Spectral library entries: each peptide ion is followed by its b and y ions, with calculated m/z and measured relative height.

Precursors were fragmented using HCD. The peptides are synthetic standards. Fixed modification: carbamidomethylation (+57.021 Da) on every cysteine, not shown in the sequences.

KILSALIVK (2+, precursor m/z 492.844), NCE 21
147.113	16	y1
242.186	20	b2
246.181	10	y2
355.270	5	b3
359.265	2	y3
370.257	1	b7(2+)
513.340	1	b5
543.386	3	y5
626.424	5	b6
630.419	20	y6
739.508	12	b7
743.503	100	y7
838.576	16	b8
856.587	74	y8

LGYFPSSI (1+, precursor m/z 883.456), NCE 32
132.102	2	y1
171.113	1	b2
219.134	12	y2
306.166	9	y3
334.176	38	b3
403.219	100	y4
481.245	3	b4
550.287	22	y5
578.297	1	b5
752.361	1	b7

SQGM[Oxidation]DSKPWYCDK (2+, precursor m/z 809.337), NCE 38
147.113	19	y1
216.098	42	b2
262.140	35	y2
273.119	30	b3
422.170	61	y3
585.234	56	y4
771.313	19	y5
868.366	100	y6
996.461	5	y7
1083.493	12	y8
1198.520	10	y9

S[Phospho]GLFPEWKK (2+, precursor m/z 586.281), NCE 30
147.113	11	y1
225.027	3	b2
275.208	7	y2
338.111	53	b3
344.195	5	y5(2+)
417.729	22	y6(2+)
461.287	14	y3
474.271	2	y7(2+)
485.180	2	b4
502.782	6	y8(2+)
590.330	6	y4
687.382	100	y5
834.451	99	y6
947.535	2	y7
1004.556	2	y8

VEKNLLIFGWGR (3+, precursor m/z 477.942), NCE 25
229.118	3	b2
232.140	5	y2
238.124	1	y4(2+)
292.674	1	b5(2+)
311.658	23	y5(2+)
349.216	12	b6(2+)
368.200	4	y6(2+)
405.758	3	b7(2+)
418.220	15	y3
471.256	1	b4
475.241	68	y4
584.340	15	b5
602.353	5	y10(2+)
622.310	100	y5
666.875	3	y11(2+)
697.424	45	b6
735.394	34	y6
810.508	18	b7

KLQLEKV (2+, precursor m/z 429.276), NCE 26
118.086	41	y1
242.186	18	b2
246.181	56	y2
370.245	28	b3
370.737	8	b6(2+)
375.224	18	y3
483.329	26	b4
488.308	33	y4
612.372	100	b5
616.366	69	y5
729.451	87	y6
740.466	56	b6

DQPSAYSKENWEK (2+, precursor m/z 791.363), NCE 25
147.113	3	y1
244.093	17	b2
276.155	2	y2
499.215	1	b5
576.278	2	y4
669.820	100	y11(2+)
705.320	2	y5
733.849	14	y12(2+)
920.447	7	y7
1083.510	8	y8
1154.548	3	y9
1241.580	3	y10
1338.632	20	y11
1435.612	2	b12

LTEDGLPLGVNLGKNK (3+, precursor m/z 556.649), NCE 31
147.113	16	y1
215.139	32	b2
261.156	24	y2
337.203	29	y6(2+)
386.737	3	y7(2+)
459.209	4	b4
516.230	12	b5
520.317	54	y10(2+)
629.314	33	b6
673.399	100	y6
726.367	12	b7
727.404	10	y14(2+)
772.468	15	y7
777.928	4	y15(2+)
829.489	69	y8
896.472	26	b9
942.573	11	y9
995.541	5	b10
1039.626	55	y10

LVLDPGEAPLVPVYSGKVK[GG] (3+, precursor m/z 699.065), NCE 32
213.160	19	b2
261.156	10	y1
326.244	3	b3
360.224	3	y2
441.271	6	b4
488.319	6	y3
496.282	33	y8(2+)
538.324	3	b5
545.341	17	y4
545.816	1	y9(2+)
595.345	2	b6
632.373	32	y5
724.388	11	b7
795.425	100	b8
827.962	6	y15(2+)
892.477	10	b9
894.504	15	y7
991.557	68	y8
1005.562	18	b10
1090.625	3	y9
1104.630	11	b11
1300.751	5	b13

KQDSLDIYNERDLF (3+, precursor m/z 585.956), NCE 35
166.086	77	y1
257.161	6	b2
279.170	3	y2
344.169	3	b6(2+)
372.188	11	b3
459.220	12	b4
478.727	2	y7(2+)
550.298	16	y4
572.304	15	b5
679.341	24	y5
681.836	2	b11(2+)
687.331	100	b6
739.350	37	b12(2+)
793.384	86	y6
795.892	5	b13(2+)
800.415	45	b7
956.447	37	y7
963.478	3	b8
1069.531	3	y8
1184.558	1	y9

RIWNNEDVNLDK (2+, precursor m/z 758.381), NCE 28
147.113	33	y1
262.140	48	y2
270.192	7	b2
375.224	22	y3
456.272	8	b3
464.717	10	b7(2+)
489.267	26	y4
514.251	4	b8(2+)
570.315	6	b4
571.273	6	b9(2+)
588.335	33	y5
627.815	8	b10(2+)
684.358	7	b5
703.362	6	y6
813.400	14	b6
832.405	3	y7
928.427	100	b7
946.448	2	y8
1027.496	49	b8
1060.491	2	y9
1141.538	66	b9
1246.570	3	y10
1254.623	33	b10
1369.650	56	b11

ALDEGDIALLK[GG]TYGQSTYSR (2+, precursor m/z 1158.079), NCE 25
175.119	8	y1
262.151	13	y2
526.262	11	y4
601.246	31	b6
613.294	23	y5
714.330	29	b7
741.353	11	y6
785.368	51	b8
798.374	54	y7
898.452	53	b9
915.473	11	y15(2+)
961.437	44	y8
1008.505	14	y17(2+)
1011.536	41	b10
1062.485	96	y9
1066.019	14	y18(2+)
1253.674	31	b11
1304.623	100	y10
1417.707	73	y11
1530.791	44	y12
1601.828	48	y13

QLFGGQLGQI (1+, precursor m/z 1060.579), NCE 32
242.150	73	b2
260.160	13	y2
317.182	14	y3
389.218	33	b3
430.266	19	y4
446.240	10	b4
503.261	100	b5
558.325	5	y5
631.320	40	b6
672.367	6	y7
744.404	18	b7
801.425	18	b8
819.436	12	y8
929.484	13	b9